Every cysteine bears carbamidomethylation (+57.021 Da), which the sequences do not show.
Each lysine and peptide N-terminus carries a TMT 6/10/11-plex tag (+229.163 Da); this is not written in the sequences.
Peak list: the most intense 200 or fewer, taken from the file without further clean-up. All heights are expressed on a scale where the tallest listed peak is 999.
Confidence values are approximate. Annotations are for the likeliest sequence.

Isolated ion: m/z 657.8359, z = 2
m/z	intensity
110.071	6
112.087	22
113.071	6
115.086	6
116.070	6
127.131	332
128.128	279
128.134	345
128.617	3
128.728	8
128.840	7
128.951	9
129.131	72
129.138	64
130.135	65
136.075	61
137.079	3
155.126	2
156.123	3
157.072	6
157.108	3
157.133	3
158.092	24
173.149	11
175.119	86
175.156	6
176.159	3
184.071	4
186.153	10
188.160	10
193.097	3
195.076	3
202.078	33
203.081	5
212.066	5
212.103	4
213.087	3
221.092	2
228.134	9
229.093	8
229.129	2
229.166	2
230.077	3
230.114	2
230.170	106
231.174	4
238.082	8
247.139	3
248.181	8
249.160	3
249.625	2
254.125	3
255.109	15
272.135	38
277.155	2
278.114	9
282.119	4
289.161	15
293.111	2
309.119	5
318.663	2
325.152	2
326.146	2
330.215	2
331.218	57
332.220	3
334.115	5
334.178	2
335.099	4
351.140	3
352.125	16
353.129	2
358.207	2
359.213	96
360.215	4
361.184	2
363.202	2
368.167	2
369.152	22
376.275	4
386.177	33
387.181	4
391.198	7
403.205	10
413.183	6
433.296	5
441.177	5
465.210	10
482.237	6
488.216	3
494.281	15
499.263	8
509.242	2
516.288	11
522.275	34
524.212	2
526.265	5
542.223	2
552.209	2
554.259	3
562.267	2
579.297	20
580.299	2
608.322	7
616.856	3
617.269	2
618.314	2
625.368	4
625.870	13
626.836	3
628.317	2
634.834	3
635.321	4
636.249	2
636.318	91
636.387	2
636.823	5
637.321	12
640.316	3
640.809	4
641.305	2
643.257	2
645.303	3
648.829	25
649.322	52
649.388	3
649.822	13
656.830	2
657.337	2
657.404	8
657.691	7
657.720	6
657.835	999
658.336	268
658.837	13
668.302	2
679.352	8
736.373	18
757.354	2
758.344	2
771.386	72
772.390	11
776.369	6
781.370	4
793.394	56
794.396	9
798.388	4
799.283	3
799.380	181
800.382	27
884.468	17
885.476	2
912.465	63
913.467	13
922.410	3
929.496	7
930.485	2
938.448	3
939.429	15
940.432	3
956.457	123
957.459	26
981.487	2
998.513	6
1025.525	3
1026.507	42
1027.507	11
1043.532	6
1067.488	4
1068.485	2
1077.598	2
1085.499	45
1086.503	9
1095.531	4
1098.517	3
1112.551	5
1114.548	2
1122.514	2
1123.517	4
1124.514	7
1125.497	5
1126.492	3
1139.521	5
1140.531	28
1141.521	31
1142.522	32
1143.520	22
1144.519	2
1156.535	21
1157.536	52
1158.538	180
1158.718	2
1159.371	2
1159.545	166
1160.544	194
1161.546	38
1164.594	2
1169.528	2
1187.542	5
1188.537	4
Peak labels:
mz,ion
175.119,y1+
289.161,y2+
403.205,y3+
516.288,y4+
679.352,y5+
736.373,y6+
793.394,y7+
956.457,y8+
359.213,b1+
522.275,b2+
579.297,b3+
636.318,b4+
799.380,b5+
912.465,b6+
1026.507,b7+
157.108,y1-H2O+
158.092,y1-NH3+
272.135,y2-NH3+
386.177,y3-NH3+
499.263,y4-NH3+
776.369,y7-NH3+
939.429,y8-NH3+
781.370,b5-H2O+
1123.517,b8-NH3+
331.218,a1+
494.281,a2+
608.322,a4+
771.386,a5+
884.468,a6+
998.513,a7+
648.829,prec-H2O++
649.322,prec-NH3++
657.835,prec++
193.097,internal YG-CO
221.092,internal YG
228.134,internal LN
229.093,internal NN
249.160,internal YL-CO
277.155,internal YL
278.114,internal YGG
334.178,internal GYL
391.198,internal YLN
441.177,internal YGGY
112.087,immonium R-NH3
136.075,immonium Y
230.170,whole tag
127.131,tag reporter
128.128,tag reporter
128.134,tag reporter
129.131,tag reporter
129.138,tag reporter
130.135,tag reporter
137.079,immonium Y isotope
231.174,whole tag isotope
332.220,a1+ isotope
360.215,b1+ isotope
387.181,y3-NH3+ isotope
580.299,b3+ isotope
637.321,b4+ isotope
649.822,prec-NH3++ isotope
658.336,prec++ isotope
658.837,prec++ 2nd isotope
772.390,a5+ isotope
794.396,y7+ isotope
800.382,b5+ isotope
885.476,a6+ isotope
913.467,b6+ isotope
940.432,y8-NH3+ isotope
957.459,y8+ isotope
1027.507,b7+ isotope
Possible sequences: {"EYGGYLNNR": "almost certain"}
Molecular formula: C55[13C]4H88N15[15N]O18; Precursor mass error: +0.4 ppm; Explained intensity: 75%; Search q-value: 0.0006; Precursor neutral mass: 1313.657 Da; Residues whose order the peaks leave open: none

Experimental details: Sample source (organism): Chryseobacterium sp. P567. Sample details: strain: WX1; material: cells; time: 24 h; medium: doxycycline degradation medium. The digest was prepared with trypsin. Recorded with HCD fragmentation (instrument: Orbitrap Exploris 480).